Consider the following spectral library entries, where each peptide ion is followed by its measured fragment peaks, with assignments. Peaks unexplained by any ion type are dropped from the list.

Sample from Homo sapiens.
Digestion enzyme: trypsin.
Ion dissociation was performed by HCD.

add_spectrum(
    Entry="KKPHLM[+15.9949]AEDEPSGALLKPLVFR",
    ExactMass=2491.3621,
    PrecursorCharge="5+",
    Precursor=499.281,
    ions={631.393: (1.000, "y5"), 598.293: (0.742, "b10^2+"), 129.102: (0.558, "b2^2+"), 533.772: (0.502, "b9^2+"), 557.361: (0.371, "y10^2+"), 600.877: (0.364, "y11^2+"), 316.200: (0.279, "y5^2+"), 759.488: (0.225, "y6"), 649.404: (0.196, "y12^2+"), 433.272: (0.188, "y12^3+"), 495.879: (0.180, "precursor-NH3^5+"), 493.331: (0.161, "y8^2+"), 421.256: (0.154, "y3"), 589.786: (0.136, "b10-H2O^2+ M+1"), 872.571: (0.132, "y7"), 496.079: (0.125, "precursor-NH3^5+ M+1"), 242.149: (0.120, "internal-GAL"), 589.288: (0.114, "b10-H2O^2+"), 495.678: (0.112, "precursor-H2O^5+"), 640.399: (0.104, "y12-H2O^2+"), 525.262: (0.101, "b9-NH3^2+"), 528.851: (0.100, "y9^2+"), 242.186: (0.093, "internal-LK"), 380.248: (0.087, "y6^2+"), 534.343: (0.086, "y4"), 745.358: (0.076, "b14-H2O^2+"), 235.119: (0.076, "internal-PH"), 496.280: (0.075, "precursor-NH3^5+ M+2"), 322.187: (0.069, "y2"), 476.256: (0.066, "b8^2+"), 524.767: (0.065, "b9-H2O^2+"), 216.098: (0.059, "internal-SGA"), 426.234: (0.058, "internal-PSGAL"), 257.197: (0.057, "b2"), 175.119: (0.056, "y1"), 329.181: (0.053, "internal-SGAL"), 436.790: (0.053, "y7^2+"), 313.151: (0.046, "internal-PSGA"), 411.737: (0.045, "b7^2+"), 183.149: (0.044, "internal-PL-CO"), 245.077: (0.044, "internal-ED"), 592.372: (0.040, "y11-H2O^2+ M+1"), 591.874: (0.038, "y11-H2O^2+"), 801.901: (0.037, "b15-H2O^2+"), 539.318: (0.036, "internal-PSGALL"), 211.145: (0.034, "internal-PL"), 985.660: (0.032, "y8")}
)
P(correct): 0.99

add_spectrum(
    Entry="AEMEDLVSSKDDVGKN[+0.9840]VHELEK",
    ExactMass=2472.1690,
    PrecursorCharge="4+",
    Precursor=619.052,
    ions={173.092: (1.000, "a2"), 201.087: (0.575, "b2"), 129.102: (0.519, "y1-H2O"), 843.420: (0.479, "y15^2+"), 376.118: (0.458, "internal-MED"), 233.096: (0.377, "internal-EM-CO"), 201.124: (0.305, "internal-DL-CO"), 261.090: (0.253, "internal-EM"), 229.118: (0.217, "internal-DL"), 245.077: (0.203, "internal-ED"), 869.435: (0.200, "y7"), 358.161: (0.195, "internal-EDL"), 892.954: (0.188, "y16^2+"), 147.113: (0.173, "y1"), 130.086: (0.161, "y1-NH3"), 389.240: (0.150, "y3"), 655.340: (0.146, "y5"), 1054.539: (0.140, "y9"), 518.283: (0.140, "y4"), 258.146: (0.136, "y2-H2O"), 1071.523: (0.130, "y19^2+"), 799.903: (0.127, "y14^2+"), 1383.656: (0.124, "y12"), 754.408: (0.121, "y6"), 1153.613: (0.113, "y10"), 1007.503: (0.112, "y18^2+ M+1"), 527.780: (0.105, "y9^2+"), 756.385: (0.104, "y13^2+"), 489.203: (0.097, "internal-MEDL"), 949.483: (0.091, "y17^2+"), 276.156: (0.089, "y2"), 692.840: (0.088, "y12^2+ M+1"), 577.314: (0.086, "y10^2+"), 187.108: (0.083, "internal-VS"), 634.820: (0.072, "y11^2+"), 267.110: (0.070, "internal-HE"), 758.369: (0.070, "y20^3+"), 692.335: (0.067, "y12^2+"), 1007.003: (0.067, "y18^2+")}
)
P(correct): 0.99